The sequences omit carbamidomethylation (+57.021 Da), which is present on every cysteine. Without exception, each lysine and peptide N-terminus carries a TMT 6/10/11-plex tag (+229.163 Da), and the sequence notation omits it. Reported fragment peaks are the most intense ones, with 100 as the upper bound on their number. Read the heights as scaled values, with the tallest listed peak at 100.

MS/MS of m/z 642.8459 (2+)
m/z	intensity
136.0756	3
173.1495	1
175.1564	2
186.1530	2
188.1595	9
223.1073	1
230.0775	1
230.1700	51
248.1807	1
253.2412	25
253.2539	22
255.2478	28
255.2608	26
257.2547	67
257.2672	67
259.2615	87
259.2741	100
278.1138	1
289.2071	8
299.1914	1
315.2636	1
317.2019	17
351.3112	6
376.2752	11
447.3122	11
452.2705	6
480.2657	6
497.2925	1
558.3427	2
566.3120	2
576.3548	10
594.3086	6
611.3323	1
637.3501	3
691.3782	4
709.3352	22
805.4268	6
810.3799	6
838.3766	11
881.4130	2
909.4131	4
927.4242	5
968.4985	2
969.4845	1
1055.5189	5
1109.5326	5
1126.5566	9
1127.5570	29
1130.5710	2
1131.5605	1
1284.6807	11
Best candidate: SYNDEAK
Estimated probability: 99%
Close rivals: none
Theoretical neutral mass: 1283.6763 Da
Error: +0.7 ppm
Explained intensity: 27%
Protein: Vitellogenin (MGAL_10B083961, A0A8B6F3S5)
Protein positions: 726-732
Peptide ends: one end was not made by the enzyme
Interpreted peaks: 136.0756 [imm Y], 230.1700 [whole tag], 289.2071 [a1], 317.2019 [b1], 376.2752 [y1], 447.3122 [y2], 452.2705 [a2], 480.2657 [b2], 558.3427 [y3-18], 566.3120 [a3], 576.3548 [y3], 594.3086 [b3], 691.3782 [y4], 709.3352 [b4], 805.4268 [y5], 810.3799 [a5], 838.3766 [b5], 909.4131 [b6], 1284.6807 [precursor]

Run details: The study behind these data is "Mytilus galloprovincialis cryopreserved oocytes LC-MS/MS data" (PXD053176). Sample source (organism): Mytilus galloprovincialis. Sample details: material: oocytes; multiplexed conditions: seawater control, DMSO 1.5 M, ethylene glycol 1.5 M, each cryoprotectant with flash freezing or monitored slow freezing; fraction: 2. Proteins were subjected to digestion with trypsin. The instrument was LTQ Orbitrap Elite.